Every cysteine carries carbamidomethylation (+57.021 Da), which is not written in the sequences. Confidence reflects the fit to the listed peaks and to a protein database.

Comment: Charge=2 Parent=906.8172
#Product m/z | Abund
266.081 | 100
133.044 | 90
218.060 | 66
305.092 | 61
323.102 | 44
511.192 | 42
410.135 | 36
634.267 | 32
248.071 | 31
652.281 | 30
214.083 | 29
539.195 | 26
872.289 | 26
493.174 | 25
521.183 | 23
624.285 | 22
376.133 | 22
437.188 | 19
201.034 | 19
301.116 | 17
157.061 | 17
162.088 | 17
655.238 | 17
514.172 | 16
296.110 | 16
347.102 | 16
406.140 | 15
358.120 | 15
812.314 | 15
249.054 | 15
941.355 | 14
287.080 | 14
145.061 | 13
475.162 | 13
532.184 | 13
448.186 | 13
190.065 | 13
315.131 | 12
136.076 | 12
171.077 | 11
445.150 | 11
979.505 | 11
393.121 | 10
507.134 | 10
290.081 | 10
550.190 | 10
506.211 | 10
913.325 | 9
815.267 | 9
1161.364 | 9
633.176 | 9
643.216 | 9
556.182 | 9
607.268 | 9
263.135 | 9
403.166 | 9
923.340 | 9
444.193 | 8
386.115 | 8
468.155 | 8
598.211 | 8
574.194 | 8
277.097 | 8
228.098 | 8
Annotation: 266.081 is y2; 133.044 is C(cam) immonium; 218.060 is int. GC; 305.092 is y3-H2O; 323.102 is y3; 511.192 is y5; 410.135 is y4; 634.267 is b6-H2O; 248.071 is y2-H2O; 652.281 is b6; 539.195 is b5; 872.289 is y9; 493.174 is y5-H2O; 521.183 is b5-H2O; 624.285 is a6; 376.133 is b4; 437.188 is int. CYL; 655.238 is y7; 347.102 is int. CEG; 406.140 is int. CGST; 358.120 is b4-H2O; 812.314 is b7; 941.355 is b8; 145.061 is int. GS; 190.065 is int. GC-CO; 136.076 is Y immonium; 507.134 is int. CEGC; 290.081 is int. CE; 815.267 is y8; 1161.364 is y11; 403.166 is int. LCE; 923.340 is b8-H2O; 468.155 is int. GSCY; 598.211 is y6
Best match: AGSCYLCEGCGSTSGCS, near certain, 99%
Calculated monoisotopic mass: 1811.6219 Da
Precursor mass error: -1.1 ppm
Matched intensity: 71%
Bond coverage: 12 of 16
Source protein: Vitamin B12-dependent ribonucleotide reductase (nrdJ, A0ABY3YX39)
Residues: 942-958
Order not shown by the fragments: A1-C4, C16-S17

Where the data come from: The sample originates from Streptomyces rimosus subsp. rimosus. The sample: material: cells. Proteins were proteolysed with trypsin. Source instrument: Q Exactive HF. Peaks come from MaxQuant's processed lists, in which most multiply charged fragments are given as 1+.